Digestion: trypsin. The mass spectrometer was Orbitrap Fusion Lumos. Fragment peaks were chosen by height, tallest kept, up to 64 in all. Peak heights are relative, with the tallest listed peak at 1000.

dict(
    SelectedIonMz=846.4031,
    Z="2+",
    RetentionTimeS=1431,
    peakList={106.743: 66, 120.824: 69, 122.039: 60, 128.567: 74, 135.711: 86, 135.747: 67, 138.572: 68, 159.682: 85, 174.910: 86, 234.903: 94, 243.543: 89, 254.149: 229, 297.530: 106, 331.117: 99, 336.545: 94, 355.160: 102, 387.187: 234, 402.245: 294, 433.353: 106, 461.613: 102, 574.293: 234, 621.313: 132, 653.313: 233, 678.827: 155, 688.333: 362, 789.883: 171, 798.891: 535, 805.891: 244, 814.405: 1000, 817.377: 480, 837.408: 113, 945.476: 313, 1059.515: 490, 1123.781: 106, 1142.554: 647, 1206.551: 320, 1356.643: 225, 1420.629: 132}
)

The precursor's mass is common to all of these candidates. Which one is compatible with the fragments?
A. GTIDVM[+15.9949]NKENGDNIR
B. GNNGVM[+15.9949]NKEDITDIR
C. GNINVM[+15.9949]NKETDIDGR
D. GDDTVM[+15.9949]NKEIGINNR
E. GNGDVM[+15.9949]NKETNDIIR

GTIDVM[+15.9949]NKENGDNIR, listed as A. The b and y ions that match come to 9 for A, 0 for B, 0 for C, 0 for D and 0 for E.

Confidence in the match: 99%
Labelled peaks:
| m/z | ion |
|---|---|
| 402.25 | y(3) |
| 574.29 | y(5) |
| 688.33 | y(6) |
| 817.38 | y(7) |
| 945.48 | y(8) |
| 1059.52 | y(9) |
| 1206.55 | y(10) |
| 653.31 | y(11) 2+ |
| 387.19 | b(4) |
| 1142.55 | y(10)-CH4SO |
| 621.31 | y(11)-CH4SO 2+ |
| 1356.64 | y(12)-CH4SO |
| 254.15 | b(3)-H2O |
| 814.41 | p-CH4SO 2+ |